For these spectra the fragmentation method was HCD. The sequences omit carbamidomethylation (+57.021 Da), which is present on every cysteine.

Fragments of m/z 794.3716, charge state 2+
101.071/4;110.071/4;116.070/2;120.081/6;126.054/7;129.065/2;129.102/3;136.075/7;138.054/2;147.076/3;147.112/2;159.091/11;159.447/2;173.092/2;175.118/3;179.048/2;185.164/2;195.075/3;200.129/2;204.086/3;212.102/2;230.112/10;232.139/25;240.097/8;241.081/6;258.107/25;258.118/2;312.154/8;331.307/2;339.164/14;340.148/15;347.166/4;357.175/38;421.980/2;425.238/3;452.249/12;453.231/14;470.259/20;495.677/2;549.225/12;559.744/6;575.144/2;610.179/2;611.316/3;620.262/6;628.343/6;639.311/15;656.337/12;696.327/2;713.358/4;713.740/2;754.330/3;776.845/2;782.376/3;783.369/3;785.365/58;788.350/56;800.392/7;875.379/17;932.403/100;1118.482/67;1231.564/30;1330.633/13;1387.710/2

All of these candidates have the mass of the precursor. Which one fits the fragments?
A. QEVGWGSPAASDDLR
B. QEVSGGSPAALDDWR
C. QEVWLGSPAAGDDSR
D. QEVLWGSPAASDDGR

The answer is D, QEVLWGSPAASDDGR.

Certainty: 99%
Assignments: 101.071: a_1 | 159.091: imm(W) | 175.118: y_1 | 230.112: a_2 | 232.139: y_2 | 240.097: b_2-H2O | 241.081: b_2-NH3 | 258.107: b_2 | 339.164: b_3-H2O | 340.148: b_3-NH3 | 347.166: y_3 | 357.175: b_3 | 452.249: b_4-H2O | 453.231: b_4-NH3 | 470.259: b_4 | 549.225: y_5 | 559.744: y_11²⁺ | 620.262: y_6 | 628.343: a_5 | 639.311: b_5-NH3 | 656.337: b_5 | 696.327: b_6-NH3 | 713.358: b_6 | 782.376: b_7-H2O | 783.369: b_7-NH3 | 785.365: p-H2O²⁺ | 788.350: y_8 | 800.392: b_7 | 875.379: y_9 | 932.403: y_10 | 1118.482: y_11 | 1231.564: y_12 | 1330.633: y_13